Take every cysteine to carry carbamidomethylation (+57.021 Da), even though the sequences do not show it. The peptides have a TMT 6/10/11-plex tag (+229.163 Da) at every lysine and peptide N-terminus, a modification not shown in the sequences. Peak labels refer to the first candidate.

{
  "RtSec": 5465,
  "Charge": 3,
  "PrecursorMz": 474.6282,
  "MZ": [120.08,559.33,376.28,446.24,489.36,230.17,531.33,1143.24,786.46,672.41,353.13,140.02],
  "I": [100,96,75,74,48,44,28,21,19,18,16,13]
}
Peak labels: 376.28 y1, 489.36 y2, 446.24 b2, 559.33 b3, 672.41 b4, 786.46 b5, 531.33 a3, 120.08 F immonium, 230.17 intact tag
Ranked matches:
  ESLLNFIK	high, 99%
Modified residues: only the fixed ones | Molecular formula: C61[13C]8H114N12[15N]2O17 | Calculated monoisotopic mass: 1420.8695 Da | Precursor error: -4.8 ppm | Intensity explained: 91% | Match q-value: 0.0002 | From protein: Protein disulfide-isomerase (p4hb, A0A0R4IPV5) | Location: 221-228 | Precursor neutral mass: 1420.863 Da | Stretches of unproven order: E1-S2

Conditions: The specimen is from Danio rerio. The digestion used trypsin. These spectra were measured on Q Exactive.